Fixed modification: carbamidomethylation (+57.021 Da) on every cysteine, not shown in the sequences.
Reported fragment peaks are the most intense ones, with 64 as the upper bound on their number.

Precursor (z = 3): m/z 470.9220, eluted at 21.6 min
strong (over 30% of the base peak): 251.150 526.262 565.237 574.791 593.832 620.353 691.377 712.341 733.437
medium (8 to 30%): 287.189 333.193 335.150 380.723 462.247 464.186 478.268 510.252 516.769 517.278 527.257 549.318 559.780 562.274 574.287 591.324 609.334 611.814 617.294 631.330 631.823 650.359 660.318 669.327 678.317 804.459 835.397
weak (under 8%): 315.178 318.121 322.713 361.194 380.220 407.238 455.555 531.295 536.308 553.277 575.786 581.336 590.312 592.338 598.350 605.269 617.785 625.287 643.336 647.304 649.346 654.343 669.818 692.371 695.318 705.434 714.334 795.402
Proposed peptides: {"GVIHAAALITECR": "99%"}
Modifications: only the fixed ones; Chemical formula: C60H103N19O18S; Precursor error: -0.5 ppm; Cleavages seen: 8 of 12; Precursor neutral mass: 1409.744 Da
Ion assignments:
- y_4, 565.237
- b_7, 620.353
- b_8, 733.437
- y_5, 678.317
- y_2, 335.150
- y_3, 464.186
- y_5-H2O, 660.318
- b_6, 549.318
- b_5, 478.268
- b_6-H2O, 531.295
- y_2-NH3, 318.121
- b_4, 407.238
- a_8, 705.434

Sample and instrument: Source organism: Myxococcus xanthus DK 1622. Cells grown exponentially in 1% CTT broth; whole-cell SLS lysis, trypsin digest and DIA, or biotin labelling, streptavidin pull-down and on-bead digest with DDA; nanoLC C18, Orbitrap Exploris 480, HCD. Experimental condition: strain: DK1622 background; material: cells. Peptides were produced with trypsin as the protease. Mass spectrometer Orbitrap Exploris 480, fragmentation HCD.